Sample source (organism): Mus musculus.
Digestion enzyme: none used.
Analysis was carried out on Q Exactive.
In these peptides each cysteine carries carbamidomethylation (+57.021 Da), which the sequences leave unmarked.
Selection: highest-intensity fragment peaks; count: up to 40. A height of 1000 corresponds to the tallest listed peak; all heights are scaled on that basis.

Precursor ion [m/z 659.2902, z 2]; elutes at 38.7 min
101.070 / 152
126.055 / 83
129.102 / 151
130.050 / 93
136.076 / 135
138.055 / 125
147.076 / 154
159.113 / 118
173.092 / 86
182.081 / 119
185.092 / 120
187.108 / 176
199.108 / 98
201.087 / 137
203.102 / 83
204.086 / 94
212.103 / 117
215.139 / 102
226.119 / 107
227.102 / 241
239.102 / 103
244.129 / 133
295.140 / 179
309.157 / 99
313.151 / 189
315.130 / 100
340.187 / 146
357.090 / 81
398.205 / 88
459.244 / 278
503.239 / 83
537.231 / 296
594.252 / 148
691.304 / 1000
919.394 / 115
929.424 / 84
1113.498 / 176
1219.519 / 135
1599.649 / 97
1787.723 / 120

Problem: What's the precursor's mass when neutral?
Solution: By the relation M = (m/z − 1.00728) × 2, M is 1316.566 Da.

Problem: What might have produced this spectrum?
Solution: AENPTNPGPGGSGY - 99%

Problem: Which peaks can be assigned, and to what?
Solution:
182.081 y1
239.102 y2
537.231 y6
594.252 y7
691.304 y8
201.087 b2
315.130 b3
173.092 a2
212.103 internal GPG
295.140 internal NPT-H2O
309.157 internal PGPG
313.151 internal NPT
136.076 Y immonium

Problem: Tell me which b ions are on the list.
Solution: b2 and b3.